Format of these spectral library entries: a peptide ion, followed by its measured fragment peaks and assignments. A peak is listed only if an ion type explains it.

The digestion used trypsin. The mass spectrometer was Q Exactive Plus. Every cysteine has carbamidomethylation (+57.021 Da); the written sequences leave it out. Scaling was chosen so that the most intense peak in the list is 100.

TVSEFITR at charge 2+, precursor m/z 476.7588
72.081; 42 imm V / 74.061; 8 a1 / 84.045; 15 imm E-18 / 86.097; 97 imm L/I / 102.055; 5 imm E /
112.087; 3 imm R-17 / 120.081; 11 imm F / 158.092; 6 y1-17 / 173.128; 100 a2 / 175.119; 19 y1 /
183.112; 2 b2-18 / 189.086; 7 int(SE-28) / 197.127; 2 int(IT-18) / 201.123; 25 b2 / 215.138; 3 int(IT) /
217.081; 7 int(SE) / 333.189; 2 y5^2+ / 364.150; 4 int(SEF) / 389.248; 4 y3 / 536.320; 14 y4 /
665.355; 7 y5 / 752.391; 93 y6 / 851.457; 2 y7
Match confidence: 99%